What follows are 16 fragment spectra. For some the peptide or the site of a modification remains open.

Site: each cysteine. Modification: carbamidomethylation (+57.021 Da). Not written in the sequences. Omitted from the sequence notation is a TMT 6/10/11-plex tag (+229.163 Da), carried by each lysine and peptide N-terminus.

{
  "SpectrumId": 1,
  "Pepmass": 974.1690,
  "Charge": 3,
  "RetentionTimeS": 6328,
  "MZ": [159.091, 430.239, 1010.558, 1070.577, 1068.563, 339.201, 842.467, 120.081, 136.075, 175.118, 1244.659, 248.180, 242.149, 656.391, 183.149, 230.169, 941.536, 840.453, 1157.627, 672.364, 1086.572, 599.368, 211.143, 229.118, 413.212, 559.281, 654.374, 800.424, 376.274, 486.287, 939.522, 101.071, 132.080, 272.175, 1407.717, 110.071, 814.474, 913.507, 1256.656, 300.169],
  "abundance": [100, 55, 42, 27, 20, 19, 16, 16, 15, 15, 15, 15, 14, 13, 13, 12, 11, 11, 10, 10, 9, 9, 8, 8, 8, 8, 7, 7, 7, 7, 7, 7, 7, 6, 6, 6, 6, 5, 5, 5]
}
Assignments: -
Candidate sequences: no peptide assigned

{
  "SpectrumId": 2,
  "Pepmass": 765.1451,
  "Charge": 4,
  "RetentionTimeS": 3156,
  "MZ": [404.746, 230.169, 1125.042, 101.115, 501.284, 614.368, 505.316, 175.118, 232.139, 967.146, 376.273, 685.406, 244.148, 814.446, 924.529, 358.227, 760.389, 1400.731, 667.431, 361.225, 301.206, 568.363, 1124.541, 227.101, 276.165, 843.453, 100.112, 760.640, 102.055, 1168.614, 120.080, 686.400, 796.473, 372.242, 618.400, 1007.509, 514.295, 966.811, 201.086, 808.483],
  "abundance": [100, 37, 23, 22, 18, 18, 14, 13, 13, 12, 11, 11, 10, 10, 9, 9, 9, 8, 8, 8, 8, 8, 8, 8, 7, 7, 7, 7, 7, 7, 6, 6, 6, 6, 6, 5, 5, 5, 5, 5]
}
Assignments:
  102.055 E immonium
  120.080 F immonium
  201.086 int. AE
  230.169 cleaved tag
  301.206 b1
  372.242 b2
  376.273 y1
  404.746 y4(2+)
  501.284 b3
  505.316 y2
  614.368 b4
  685.406 b5
  760.389 parent-NH3(4+)
  760.640 parent-NH3(4+)+i
  808.483 y4
  814.446 b6
  1124.541 b16(2+)
  1125.042 b16(2+)+i
Candidate sequences:
1) AAELAETQSEEEKEEDFREK picked at isotope +2, probability 0.90
Formula: C122[13C]12H214N29[15N]3O48
Calculated mass: 3054.5602 Da
Backbone bonds with an ion: 9 of 19
Order taken from the database: T7-D16, F17-R18

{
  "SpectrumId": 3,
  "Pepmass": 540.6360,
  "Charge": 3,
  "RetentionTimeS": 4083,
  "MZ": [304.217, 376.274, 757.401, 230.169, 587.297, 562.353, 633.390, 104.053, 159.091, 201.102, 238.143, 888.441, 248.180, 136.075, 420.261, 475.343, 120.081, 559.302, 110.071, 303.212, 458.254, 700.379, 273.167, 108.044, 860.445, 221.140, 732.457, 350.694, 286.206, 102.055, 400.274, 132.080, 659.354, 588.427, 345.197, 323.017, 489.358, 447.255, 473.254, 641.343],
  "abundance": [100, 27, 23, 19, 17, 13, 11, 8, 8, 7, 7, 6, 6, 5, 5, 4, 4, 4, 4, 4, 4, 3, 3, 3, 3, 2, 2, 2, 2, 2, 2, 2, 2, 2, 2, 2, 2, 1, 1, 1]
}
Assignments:
  102.055 E immonium
  104.053 M immonium
  159.091 W immonium
  230.169 cleaved tag
  273.167 y2-NH3(2+)
  376.274 y1
  458.254 b3
  559.302 a4
  562.353 y2
  587.297 b4
  633.390 y3
  700.379 b5
  732.457 y4
  757.401 b6
  860.445 a7
  888.441 b7
Candidate sequences:
1) GGNEIGMVAWK, probability 0.99
Formula: C67[13C]8H120N16[15N]2O19S
Calculated mass: 1618.8907 Da
Error: -2.8 ppm
Backbone bonds with an ion: 8 of 10
Order taken from the database: G1-N3

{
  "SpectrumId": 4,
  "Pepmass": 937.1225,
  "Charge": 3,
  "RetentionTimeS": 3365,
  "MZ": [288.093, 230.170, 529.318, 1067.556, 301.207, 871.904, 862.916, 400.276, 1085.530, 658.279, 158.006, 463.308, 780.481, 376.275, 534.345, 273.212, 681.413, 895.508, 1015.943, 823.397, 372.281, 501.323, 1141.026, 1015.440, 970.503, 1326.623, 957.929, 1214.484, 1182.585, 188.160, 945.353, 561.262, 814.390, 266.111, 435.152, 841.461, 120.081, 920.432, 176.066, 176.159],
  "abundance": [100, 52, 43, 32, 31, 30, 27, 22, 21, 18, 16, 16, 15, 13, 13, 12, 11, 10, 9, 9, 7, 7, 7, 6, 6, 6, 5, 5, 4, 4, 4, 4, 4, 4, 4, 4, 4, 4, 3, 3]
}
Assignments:
  120.081 F immonium
  230.170 cleaved tag
  273.212 a1
  301.207 b1
  372.281 a2
  376.275 y1
  400.276 b2
  463.308 y2
  501.323 a3
  529.318 b3
  534.345 y3
  681.413 y4
  780.481 y5
  814.390 b13(2+)
  841.461 b6
  895.508 y6
  970.503 b7
  1067.556 y8
  1085.530 b8
Candidate sequences:
1) AVEPSQEN[Deamidated]GAREENGDDVFASK picked at isotope +1, probability 0.45
2) AVEPSQENGAREEN[Deamidated]GDDVFASK picked at isotope +1, probability 0.45

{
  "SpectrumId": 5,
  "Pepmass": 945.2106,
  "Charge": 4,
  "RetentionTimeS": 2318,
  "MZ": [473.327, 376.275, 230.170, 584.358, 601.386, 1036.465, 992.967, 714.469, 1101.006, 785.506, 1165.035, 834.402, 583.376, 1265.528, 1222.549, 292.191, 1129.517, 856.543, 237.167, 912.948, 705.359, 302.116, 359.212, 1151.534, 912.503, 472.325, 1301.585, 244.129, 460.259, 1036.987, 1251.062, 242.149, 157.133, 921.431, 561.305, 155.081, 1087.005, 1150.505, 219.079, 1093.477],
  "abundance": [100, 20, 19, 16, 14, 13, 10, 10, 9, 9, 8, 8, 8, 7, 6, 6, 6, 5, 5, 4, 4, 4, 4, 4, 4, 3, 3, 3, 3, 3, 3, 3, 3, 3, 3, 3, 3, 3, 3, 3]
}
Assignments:
  219.079 int. M[Oxidation]A
  230.170 cleaved tag
  237.167 y2(2+)
  242.149 int. IQ
  244.129 int. ATA
  359.212 b1
  376.275 y1
  460.259 b2
  473.327 y2
  561.305 b3
  583.376 y3-H2O
  584.358 y3-NH3
  601.386 y3
  705.359 b5
  714.469 y4
  785.506 y5
  834.402 b6
  856.543 y6
  921.431 b7
  992.967 b16(2+)
  1036.465 b8
  1093.477 b9
  1101.006 b18(2+)
  1129.517 b19(2+)
  1150.505 b10
  1165.035 b20(2+)
  1222.549 b21(2+)
  1251.062 b22(2+)
  1265.528 b11
  1301.585 b23(2+)
Candidate sequences:
1) ETTGSESDGGDSSSTKSEGAN[Deamidated]GTM[Oxidation]ATAAIQPK picked at isotope +1, probability 0.90
Formula: C144[13C]12H257N38[15N]3O64S
Calculated mass: 3775.8150 Da
Backbone bonds with an ion: 23 of 31
Order taken from the database: G4-S5, S12-K16, S17-E18, M24-T26

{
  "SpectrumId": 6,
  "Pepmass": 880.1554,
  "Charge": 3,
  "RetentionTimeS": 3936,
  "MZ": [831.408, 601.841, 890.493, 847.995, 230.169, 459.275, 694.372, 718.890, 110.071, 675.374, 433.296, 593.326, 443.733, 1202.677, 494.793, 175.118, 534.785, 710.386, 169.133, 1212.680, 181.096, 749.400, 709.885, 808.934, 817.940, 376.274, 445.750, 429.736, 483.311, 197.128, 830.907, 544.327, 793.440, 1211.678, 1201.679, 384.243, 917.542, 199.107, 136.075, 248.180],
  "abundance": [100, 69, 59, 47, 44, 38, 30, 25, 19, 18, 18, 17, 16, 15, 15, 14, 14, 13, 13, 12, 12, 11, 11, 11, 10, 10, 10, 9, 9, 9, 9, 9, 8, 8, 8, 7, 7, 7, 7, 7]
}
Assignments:
  169.133 int. PV-CO
  181.096 int. PT-H2O
  197.128 int. PV
  199.107 int. PT
  230.169 cleaved tag
  376.274 y1
  433.296 y2
  445.750 y6(2+)
  459.275 b4(2+)
  494.793 b5(2+)
  544.327 b6(2+)
  593.326 y3
  601.841 b7(2+)
  675.374 b8(2+)
  694.372 y4
  709.885 b9-H2O(2+)
  710.386 b9-H2O(2+)+i
  718.890 b9(2+)
  793.440 y5
  808.934 b11-H2O(2+)
  817.940 b11(2+)
  890.493 y6
  917.542 b4
  1201.679 y9
  1202.677 b7
Candidate sequences:
1) TKNDAVDFSPTLPVTCGK picked at isotope +1, probability 0.99
Formula: C108[13C]12H196N25[15N]3O35S
Calculated mass: 2636.4452 Da
Backbone bonds with an ion: 13 of 17
Order taken from the database: T1-D4, P10-T11

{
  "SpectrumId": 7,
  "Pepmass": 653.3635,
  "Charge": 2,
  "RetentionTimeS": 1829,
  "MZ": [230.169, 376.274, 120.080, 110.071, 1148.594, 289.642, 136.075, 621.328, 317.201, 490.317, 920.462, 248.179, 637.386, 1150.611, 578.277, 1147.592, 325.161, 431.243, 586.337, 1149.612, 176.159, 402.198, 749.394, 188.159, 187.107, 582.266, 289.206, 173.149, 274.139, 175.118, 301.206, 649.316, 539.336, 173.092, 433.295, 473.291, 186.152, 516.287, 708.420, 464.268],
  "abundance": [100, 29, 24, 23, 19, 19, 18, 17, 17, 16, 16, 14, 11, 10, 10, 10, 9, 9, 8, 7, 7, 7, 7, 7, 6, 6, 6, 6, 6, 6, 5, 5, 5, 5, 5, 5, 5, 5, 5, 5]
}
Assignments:
  120.080 F immonium
  136.075 Y immonium
  230.169 cleaved tag
  289.206 a1
  317.201 b1
  376.274 y1
  464.268 b2
  539.336 y2
Candidate sequences:
1) SFSQSYK picked at isotope +1, probability 0.50
2) none of these, probability 0.50

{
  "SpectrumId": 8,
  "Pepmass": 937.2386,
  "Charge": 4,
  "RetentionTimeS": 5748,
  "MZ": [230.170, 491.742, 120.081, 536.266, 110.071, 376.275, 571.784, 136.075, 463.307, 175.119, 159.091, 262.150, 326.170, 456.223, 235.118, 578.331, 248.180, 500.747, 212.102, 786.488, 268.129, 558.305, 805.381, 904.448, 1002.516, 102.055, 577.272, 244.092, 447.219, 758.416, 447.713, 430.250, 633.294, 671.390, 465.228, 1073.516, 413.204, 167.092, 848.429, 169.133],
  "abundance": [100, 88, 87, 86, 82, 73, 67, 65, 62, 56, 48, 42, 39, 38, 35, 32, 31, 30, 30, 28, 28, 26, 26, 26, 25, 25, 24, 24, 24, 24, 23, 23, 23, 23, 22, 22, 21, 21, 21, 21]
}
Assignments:
  102.055 E immonium
  110.071 H immonium
  120.081 F immonium
  136.075 Y immonium
  230.170 cleaved tag
  326.170 int. PEV
  376.275 y1
  786.488 y5
Candidate sequences:
1) GNPNTESAAALVIYLPEVAPHPVY[Phospho]FPALEK, probability 0.45
2) GNPNTESAAALVIY[Phospho]LPEVAPHPVYFPALEK, probability 0.15
3) none of these, probability 0.40
Same sequence; the site is what is uncertain.

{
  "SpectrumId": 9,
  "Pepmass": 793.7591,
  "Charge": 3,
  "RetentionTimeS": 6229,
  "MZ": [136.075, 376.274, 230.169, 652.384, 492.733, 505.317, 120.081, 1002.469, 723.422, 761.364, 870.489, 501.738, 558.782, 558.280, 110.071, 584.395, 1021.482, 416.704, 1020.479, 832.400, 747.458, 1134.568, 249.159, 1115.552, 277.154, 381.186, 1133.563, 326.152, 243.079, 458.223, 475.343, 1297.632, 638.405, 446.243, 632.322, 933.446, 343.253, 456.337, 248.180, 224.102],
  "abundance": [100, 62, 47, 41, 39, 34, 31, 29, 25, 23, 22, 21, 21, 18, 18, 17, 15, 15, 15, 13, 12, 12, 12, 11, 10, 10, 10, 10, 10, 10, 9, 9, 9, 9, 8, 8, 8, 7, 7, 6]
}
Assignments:
  120.081 F immonium
  136.075 Y immonium
  230.169 cleaved tag
  249.159 int. IY-CO
  277.154 int. IY
  376.274 y1
  446.243 b2
  505.317 y2
  632.322 b3
  652.384 y3
  723.422 y4
  761.364 b4
  832.400 b5
  870.489 y5
  933.446 b6
  1002.469 b7-H2O
  1020.479 b7
  1021.482 b7+i
  1115.552 b8-H2O
  1133.563 b8
  1134.568 b8+i
Candidate sequences:
1) SEWEATSIYLVFAFEK picked at isotope +1, probability 0.99
Formula: C108[13C]8H170N20[15N]2O31
Calculated mass: 2377.2611 Da
Backbone bonds with an ion: 12 of 15
Order taken from the database: S1-E2, Y9-V11

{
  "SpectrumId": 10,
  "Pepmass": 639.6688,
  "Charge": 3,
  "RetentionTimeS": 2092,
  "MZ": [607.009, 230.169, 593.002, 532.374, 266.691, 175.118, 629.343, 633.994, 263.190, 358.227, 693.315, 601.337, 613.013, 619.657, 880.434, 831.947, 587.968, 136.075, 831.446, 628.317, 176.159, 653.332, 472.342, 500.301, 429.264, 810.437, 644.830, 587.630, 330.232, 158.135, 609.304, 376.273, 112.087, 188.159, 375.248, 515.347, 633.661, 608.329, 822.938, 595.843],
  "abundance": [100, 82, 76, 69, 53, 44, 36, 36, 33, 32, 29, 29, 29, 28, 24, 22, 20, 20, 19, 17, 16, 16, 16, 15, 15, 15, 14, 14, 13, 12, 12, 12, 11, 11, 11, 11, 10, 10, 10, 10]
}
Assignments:
  112.087 R-NH3 immonium
  136.075 Y immonium
  175.118 y1
  230.169 cleaved tag
  266.691 y2(2+)
  330.232 a1
  358.227 b1
  429.264 b2
  500.301 b3
  515.347 y2-NH3
  532.374 y2
  607.009 parent-H3PO4(3+)
  629.343 b4
  633.661 parent-H2O(3+)
  633.994 parent-NH3(3+)
  644.830 y7(2+)
  693.315 b9(2+)
Candidate sequences:
1) QAAEY[Phospho]REIDKR, probability 0.85
2) none of these, probability 0.15
Formula: C74[13C]8H136N21[15N]2O27P
Calculated mass: 1915.9923 Da
Error: -4.0 ppm
Backbone bonds with an ion: 6 of 10
Order taken from the database: Y5-D9

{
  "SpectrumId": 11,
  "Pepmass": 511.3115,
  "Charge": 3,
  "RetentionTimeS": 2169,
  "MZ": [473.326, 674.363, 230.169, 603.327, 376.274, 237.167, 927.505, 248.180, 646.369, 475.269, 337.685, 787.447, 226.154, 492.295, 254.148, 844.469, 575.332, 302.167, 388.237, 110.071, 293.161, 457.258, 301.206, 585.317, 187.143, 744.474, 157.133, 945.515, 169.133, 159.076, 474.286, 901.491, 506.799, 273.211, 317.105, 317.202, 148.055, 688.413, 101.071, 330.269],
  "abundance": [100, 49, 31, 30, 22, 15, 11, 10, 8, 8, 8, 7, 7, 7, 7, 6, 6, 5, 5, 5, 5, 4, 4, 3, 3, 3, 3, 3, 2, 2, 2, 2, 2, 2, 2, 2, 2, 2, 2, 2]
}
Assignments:
  101.071 Q immonium
  159.076 int. GT
  230.169 cleaved tag
  237.167 y2(2+)
  273.211 a1
  301.206 b1
  376.274 y1
  388.237 b2
  457.258 b3-H2O
  473.326 y2
  475.269 b3
  575.332 a4
  585.317 b4-H2O
  603.327 b4
  646.369 a5
  674.363 b5
  744.474 y5
  787.447 b6
  844.469 b7
  927.505 b8-H2O
  945.515 b8
Candidate sequences:
1) ASSQALGTIPK picked at isotope +1, probability 0.99
Formula: C62[13C]8H121N15[15N]2O20
Calculated mass: 1529.9183 Da
Backbone bonds with an ion: 10 of 10
Order taken from the database: none

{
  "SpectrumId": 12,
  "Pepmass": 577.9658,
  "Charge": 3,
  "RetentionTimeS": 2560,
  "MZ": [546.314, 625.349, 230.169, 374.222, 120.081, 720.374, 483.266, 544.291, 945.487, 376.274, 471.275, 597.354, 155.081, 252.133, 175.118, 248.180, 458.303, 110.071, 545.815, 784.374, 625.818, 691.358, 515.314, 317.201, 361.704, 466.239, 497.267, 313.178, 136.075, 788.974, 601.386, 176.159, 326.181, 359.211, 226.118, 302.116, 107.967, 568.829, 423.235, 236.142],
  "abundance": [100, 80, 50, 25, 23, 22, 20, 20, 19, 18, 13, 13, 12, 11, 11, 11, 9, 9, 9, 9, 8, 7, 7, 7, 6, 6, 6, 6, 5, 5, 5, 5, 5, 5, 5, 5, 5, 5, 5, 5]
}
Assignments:
  175.118 y1
  226.118 int. PGA
  230.169 cleaved tag
  252.133 int. GPP
  302.116 int. PGM[Oxidation]
  317.201 b1
  374.222 b2
  466.239 y5-NH3
  471.275 b3
  483.266 y5
  597.354 a5
  625.349 b5
  720.374 y8-CH4SO
  784.374 y8
  945.487 y11-CH4SO
Candidate sequences:
1) SGPPGPPGAPGM[Oxidation]PPGGR picked at isotope +1, probability 0.70
2) SGPPGPPGAP[Oxidation]GMPPGGR picked at isotope +1, probability 0.20
Same sequence; the site is what is uncertain.

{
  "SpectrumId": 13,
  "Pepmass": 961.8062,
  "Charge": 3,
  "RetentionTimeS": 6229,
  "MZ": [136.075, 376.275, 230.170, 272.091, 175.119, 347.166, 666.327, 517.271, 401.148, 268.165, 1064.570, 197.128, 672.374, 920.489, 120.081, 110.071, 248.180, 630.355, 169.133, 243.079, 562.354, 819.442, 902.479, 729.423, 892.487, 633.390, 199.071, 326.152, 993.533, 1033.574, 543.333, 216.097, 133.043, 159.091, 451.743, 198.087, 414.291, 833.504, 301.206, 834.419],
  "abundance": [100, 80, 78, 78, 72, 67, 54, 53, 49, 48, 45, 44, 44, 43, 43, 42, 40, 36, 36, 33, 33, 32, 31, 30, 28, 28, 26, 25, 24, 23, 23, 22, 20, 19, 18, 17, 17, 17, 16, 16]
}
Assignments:
  120.081 F immonium
  133.043 C(cam) immonium
  136.075 Y immonium
  175.119 y1
  230.170 cleaved tag
  301.206 b1
  347.166 y3
  414.291 b2
  517.271 y5
  543.333 b3
  630.355 y6
  672.374 b4
  729.423 y7
  819.442 b5
  892.487 y8
  902.479 b6-H2O
  920.489 b6
  1033.574 b7
Candidate sequences:
1) AIEEFTLSCAGYCVASYVLGIGDR picked at isotope +3, probability 0.99
Formula: C124[13C]4H199N30[15N]O40S2
Calculated mass: 2879.4037 Da
Backbone bonds with an ion: 13 of 23
Order taken from the database: S8-S16, G20-I21, G22-D23

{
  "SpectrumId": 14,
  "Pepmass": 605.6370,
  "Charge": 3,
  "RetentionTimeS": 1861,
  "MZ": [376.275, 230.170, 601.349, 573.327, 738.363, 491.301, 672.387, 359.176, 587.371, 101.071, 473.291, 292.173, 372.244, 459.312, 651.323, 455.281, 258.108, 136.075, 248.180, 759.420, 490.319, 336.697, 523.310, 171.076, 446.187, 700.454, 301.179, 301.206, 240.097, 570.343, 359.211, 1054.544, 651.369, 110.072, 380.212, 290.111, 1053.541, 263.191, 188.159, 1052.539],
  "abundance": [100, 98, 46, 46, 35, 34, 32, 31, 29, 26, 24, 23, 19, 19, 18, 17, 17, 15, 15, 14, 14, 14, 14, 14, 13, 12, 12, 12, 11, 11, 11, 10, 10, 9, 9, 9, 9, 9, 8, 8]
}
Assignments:
  101.071 Q immonium
  230.170 cleaved tag
  301.206 b1
  372.244 b2
  376.275 y1
  455.281 b3-H2O
  473.291 b3
  491.301 y2
  601.349 b4
  672.387 b5
  738.363 y4
  759.420 b6
Candidate sequences:
1) AATQASSTESCDK picked at isotope +1, probability 0.99
Formula: C67[13C]8H126N18[15N]2O29S
Calculated mass: 1812.8929 Da
Backbone bonds with an ion: 9 of 12
Order taken from the database: S7-E9, S10-C11

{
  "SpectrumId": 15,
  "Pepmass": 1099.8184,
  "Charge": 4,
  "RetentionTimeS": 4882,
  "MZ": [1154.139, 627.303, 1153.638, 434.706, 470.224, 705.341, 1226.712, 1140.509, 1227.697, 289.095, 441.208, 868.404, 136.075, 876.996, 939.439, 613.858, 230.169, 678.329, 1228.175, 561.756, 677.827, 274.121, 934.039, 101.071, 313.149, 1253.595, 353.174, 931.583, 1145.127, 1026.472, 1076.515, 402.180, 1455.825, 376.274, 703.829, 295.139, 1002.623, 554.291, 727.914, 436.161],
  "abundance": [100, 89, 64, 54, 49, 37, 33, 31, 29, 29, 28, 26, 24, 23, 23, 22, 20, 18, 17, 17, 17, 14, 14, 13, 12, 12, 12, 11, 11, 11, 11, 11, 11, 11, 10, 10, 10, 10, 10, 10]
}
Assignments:
  101.071 Q immonium
  136.075 Y immonium
  230.169 cleaved tag
  295.139 int. PSQ-H2O
  313.149 int. PSQ
  376.274 y1
  402.180 int. LCQ
  436.161 int. CQF
  441.208 int. PSQQ
  554.291 int. PSQQI
  613.858 y9(2+)
  705.341 b4
  727.914 y11(2+)
  868.404 b5
  876.996 y14(2+)
  931.583 y6
  939.439 b6
  1002.623 y7
  1026.472 b7
  1076.515 b8-CH4SO
  1140.509 b8
  1145.127 y19-NH3(2+)
  1153.638 y19(2+)
  1154.139 y19(2+)+i
  1226.712 y9
  1253.595 b9
Candidate sequences:
1) EM[Oxidation]AQYASNITSVLCQFPSQQIANILDSHAATLNRK picked at isotope +2, probability 0.85
2) none of these, probability 0.15
Formula: C184[13C]8H311N51[15N]2O60S2
Calculated mass: 4393.2564 Da
Backbone bonds with an ion: 13 of 34
Order taken from the database: E1-Q4, T10-F16, P17-I21, A22-I24, L25-D26, S27-H28, A30-R34

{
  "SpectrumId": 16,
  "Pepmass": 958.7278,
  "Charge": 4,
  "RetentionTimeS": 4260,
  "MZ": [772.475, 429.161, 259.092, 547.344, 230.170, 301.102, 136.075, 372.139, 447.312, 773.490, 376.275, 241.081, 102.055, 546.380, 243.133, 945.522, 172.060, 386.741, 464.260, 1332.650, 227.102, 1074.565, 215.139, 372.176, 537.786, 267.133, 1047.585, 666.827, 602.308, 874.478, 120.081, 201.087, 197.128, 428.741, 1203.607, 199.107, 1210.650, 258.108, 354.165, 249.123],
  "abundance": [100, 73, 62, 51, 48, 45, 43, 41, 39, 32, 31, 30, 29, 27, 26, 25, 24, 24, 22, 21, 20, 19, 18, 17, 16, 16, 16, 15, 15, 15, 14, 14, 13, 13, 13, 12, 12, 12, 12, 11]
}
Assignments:
  102.055 E immonium
  120.081 F immonium
  136.075 Y immonium
  230.170 cleaved tag
  354.165 int. EEL-H2O
  372.176 int. EEL
  386.741 y5(2+)
  447.312 y2
  546.380 y3
  547.344 b3
  772.475 y5
  874.478 b6
  945.522 b7
  1047.585 y8
  1074.565 b8
  1203.607 b9
  1210.650 y9
  1332.650 b10
Candidate sequences:
1) IGFPETAEEELEEIASENSDSIYSSTPEVKA picked at isotope +2, probability 0.85
2) none of these, probability 0.15
Formula: C161[13C]8H263N35[15N]2O63
Calculated mass: 3828.8723 Da
Backbone bonds with an ion: 11 of 30
Order taken from the database: I1-F3, P4-T6, L11-I22, S24-T26, P27-E28, K30-A31

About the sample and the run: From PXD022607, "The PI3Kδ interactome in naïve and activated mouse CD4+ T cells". The biological material was derived from Mus musculus. Recorded for this sample: material: CD4+ T cell blasts; extract: streptavidin affinity purification; mixed: p110δ-AviTag vs control pull-down, unstimulated vs TCR-stimulated. Protein digestion was performed with trypsin. Recorded with HCD fragmentation (instrument: Q Exactive Plus).